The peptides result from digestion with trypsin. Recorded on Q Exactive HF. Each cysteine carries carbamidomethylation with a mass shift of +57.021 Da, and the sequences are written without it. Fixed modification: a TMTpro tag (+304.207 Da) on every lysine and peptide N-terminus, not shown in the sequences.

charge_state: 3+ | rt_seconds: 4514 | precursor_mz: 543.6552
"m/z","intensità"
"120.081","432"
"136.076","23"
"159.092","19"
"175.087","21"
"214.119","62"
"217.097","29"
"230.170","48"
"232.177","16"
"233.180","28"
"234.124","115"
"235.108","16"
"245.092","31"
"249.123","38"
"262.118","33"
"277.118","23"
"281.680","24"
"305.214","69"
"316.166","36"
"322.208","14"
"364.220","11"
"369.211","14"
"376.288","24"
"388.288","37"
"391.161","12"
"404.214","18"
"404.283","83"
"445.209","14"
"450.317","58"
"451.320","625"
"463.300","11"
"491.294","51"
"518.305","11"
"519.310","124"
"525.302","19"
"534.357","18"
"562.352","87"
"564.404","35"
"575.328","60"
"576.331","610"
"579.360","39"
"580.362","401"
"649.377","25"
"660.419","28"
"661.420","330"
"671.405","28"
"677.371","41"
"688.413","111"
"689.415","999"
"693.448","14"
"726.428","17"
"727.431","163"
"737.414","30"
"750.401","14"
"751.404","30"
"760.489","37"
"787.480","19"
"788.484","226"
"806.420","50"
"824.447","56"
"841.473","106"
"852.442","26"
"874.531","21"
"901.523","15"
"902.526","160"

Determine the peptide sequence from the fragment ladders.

From precursor m/z 543.6552 and charge 3+, the neutral mass comes to 1627.944 Da.

Reading from the C-terminal end, the y series starts at water plus a proton (19.018):
y1 451.320: +432.302 = K(+304.21)
y2 580.362: +129.042 = E
y3 727.431: +147.069 = F
y4 841.473: +114.042 = N
From: last y ion; to: whole peptide (MH+); difference: 787.48 = a gap, left open

Beginning at a proton (1.007), read the b ions from the N-terminus:
b1 404.283: +403.276 = V with the terminal +304.21
b2 519.310: +115.027 = D
b3 576.331: +57.021 = G
b4 689.415: +113.084 = L/I
b5 788.484: +99.069 = V
b6 902.526: +114.042 = N
From the last b ion up to MH+ less water: 708.41 = a gap, left open

VDGLVNFEK, calculated mass 1627.943 Da, is the peptide that was matched. The masses do not tell L from I, so that choice is not read from the ladders.

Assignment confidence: secure
Fragment ions: 451.320 = y_1, 580.362 = y_2, 727.431 = y_3, 364.220 = y_3^2+, 841.473 = y_4, 404.283 = b_1, 519.310 = b_2, 576.331 = b_3, 689.415 = b_4, 788.484 = b_5, 902.526 = b_6, 562.352 = y_2-H2O, 281.680 = y_2-H2O^2+, 824.447 = y_4-NH3, 671.405 = b_4-H2O, 376.288 = a_1, 661.420 = a_4, 760.489 = a_5, 874.531 = a_6, 214.119 = int VN, 234.124 = int NF-CO, 249.123 = int FE-CO, 262.118 = int NF, 277.118 = int FE, 391.161 = int NFE, 120.081 = immonium F, 305.214 = whole tag